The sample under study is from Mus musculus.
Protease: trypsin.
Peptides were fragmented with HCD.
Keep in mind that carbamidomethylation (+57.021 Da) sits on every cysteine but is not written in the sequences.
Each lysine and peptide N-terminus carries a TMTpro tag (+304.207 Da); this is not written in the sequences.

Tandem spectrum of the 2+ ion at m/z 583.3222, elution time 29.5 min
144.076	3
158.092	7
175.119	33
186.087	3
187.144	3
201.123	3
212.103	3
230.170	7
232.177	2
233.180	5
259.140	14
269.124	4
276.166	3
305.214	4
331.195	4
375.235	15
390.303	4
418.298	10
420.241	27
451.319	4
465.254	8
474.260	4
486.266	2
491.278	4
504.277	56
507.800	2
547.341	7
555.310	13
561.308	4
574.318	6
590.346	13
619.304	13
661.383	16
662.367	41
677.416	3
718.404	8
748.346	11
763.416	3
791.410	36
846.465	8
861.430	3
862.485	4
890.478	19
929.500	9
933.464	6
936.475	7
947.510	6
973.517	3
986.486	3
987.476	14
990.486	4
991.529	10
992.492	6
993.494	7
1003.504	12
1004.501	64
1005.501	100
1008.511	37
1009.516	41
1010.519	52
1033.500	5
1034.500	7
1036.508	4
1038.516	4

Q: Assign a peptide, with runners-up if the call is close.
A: IEDEVTR
Confidence: 0.95
Alternatives: -

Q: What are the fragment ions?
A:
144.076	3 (unknown)
158.092	7 (y1-NH3+)
175.119	33 (y1+)
186.087	3 (unknown)
187.144	3 (unknown)
201.123	3 (unknown)
212.103	3 (unknown)
230.170	7 (unknown)
232.177	2 (unknown)
233.180	5 (unknown)
259.140	14 (y2-NH3+)
269.124	4 (unknown)
276.166	3 (y2+)
305.214	4 (whole tag)
331.195	4 (unknown)
375.235	15 (y3+)
390.303	4 (a1+)
418.298	10 (b1+)
420.241	27 (unknown)
451.319	4 (unknown)
465.254	8 (unknown)
474.260	4 (unknown)
486.266	2 (y4-H2O+)
491.278	4 (unknown)
504.277	56 (y4+)
507.800	2 (unknown)
547.341	7 (b2+)
555.310	13 (unknown)
561.308	4 (unknown)
574.318	6 (precursor-H2O++)
590.346	13 (unknown)
619.304	13 (y5+)
661.383	16 (unknown)
662.367	41 (b3+)
677.416	3 (unknown)
718.404	8 (unknown)
748.346	11 (y6+)
763.416	3 (a4+)
791.410	36 (b4+)
846.465	8 (unknown)
861.430	3 (unknown)
862.485	4 (a5+)
890.478	19 (b5+)
929.500	9 (unknown)
933.464	6 (unknown)
936.475	7 (unknown)
947.510	6 (unknown)
973.517	3 (b6-H2O+)
986.486	3 (unknown)
987.476	14 (unknown)
990.486	4 (unknown)
991.529	10 (b6+)
992.492	6 (unknown)
993.494	7 (unknown)
1003.504	12 (unknown)
1004.501	64 (unknown)
1005.501	100 (unknown)
1008.511	37 (unknown)
1009.516	41 (unknown)
1010.519	52 (unknown)
1033.500	5 (unknown)
1034.500	7 (unknown)
1036.508	4 (unknown)
1038.516	4 (unknown)

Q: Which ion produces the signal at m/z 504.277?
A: Ion: y4+. m/z: 504.277. Corresponds to the last 4 residues (EVTR), charge 1+.